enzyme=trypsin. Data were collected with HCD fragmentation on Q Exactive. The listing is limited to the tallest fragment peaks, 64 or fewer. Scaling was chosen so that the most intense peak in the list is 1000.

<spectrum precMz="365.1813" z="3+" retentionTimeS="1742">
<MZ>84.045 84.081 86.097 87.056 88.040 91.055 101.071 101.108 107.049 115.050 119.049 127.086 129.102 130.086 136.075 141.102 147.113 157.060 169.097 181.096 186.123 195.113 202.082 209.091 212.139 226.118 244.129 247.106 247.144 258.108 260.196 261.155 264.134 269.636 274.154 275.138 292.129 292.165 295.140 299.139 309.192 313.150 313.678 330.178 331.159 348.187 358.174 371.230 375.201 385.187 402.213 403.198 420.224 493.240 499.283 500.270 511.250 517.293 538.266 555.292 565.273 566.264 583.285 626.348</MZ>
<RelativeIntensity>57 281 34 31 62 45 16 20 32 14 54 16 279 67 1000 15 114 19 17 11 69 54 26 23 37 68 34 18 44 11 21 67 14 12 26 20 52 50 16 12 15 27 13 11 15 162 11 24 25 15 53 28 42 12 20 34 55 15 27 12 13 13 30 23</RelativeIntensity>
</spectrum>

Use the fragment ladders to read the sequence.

For the precursor at m/z 365.1813 in charge state 3+, the neutral mass is 1092.522 Da.

Take water plus a proton (19.018) as the start and read the y series from the C-terminus:
y1 147.113: +128.095 = K
y2 261.155: +114.042 = N
y3 348.187: +87.032 = S
y4 511.250: +163.063 = Y
Gap from the last y ion to MH+: 582.28 = a stretch that the mass alone does not identify

Reading from the N-terminal end, the b series starts at a proton (1.007):
b2 292.165: +291.158 = maybe K + Y; order not shown
b3 420.224: +128.059 = Q
b4 583.285: +163.061 = Y

Combined: (291.158 Da)QYYSNK. These steps give only the mass of each gap.

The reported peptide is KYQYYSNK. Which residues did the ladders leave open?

291.158: KY, 291.158 by calculation
Whole peptide: calculated 1092.524 Da, measured 1092.522.

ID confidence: 99%
Matched peaks:
147.113 y1+
261.155 y2+
348.187 y3+
511.250 y4+
292.165 b2+
420.224 b3+
583.285 b4+
129.102 y1-H2O+
130.086 y1-NH3+
244.129 y2-NH3+
330.178 y3-H2O+
331.159 y3-NH3+
493.240 y4-H2O+
274.154 b2-H2O+
275.138 b2-NH3+
402.213 b3-H2O+
403.198 b3-NH3+
565.273 b4-H2O+
566.264 b4-NH3+
101.108 a1+
555.292 a4+
202.082 internal SN
264.134 internal YQ-CO
292.129 internal YQ
84.045 imm Q-NH3
84.081 imm K-NH3
87.056 imm N
101.071 imm Q
136.075 imm Y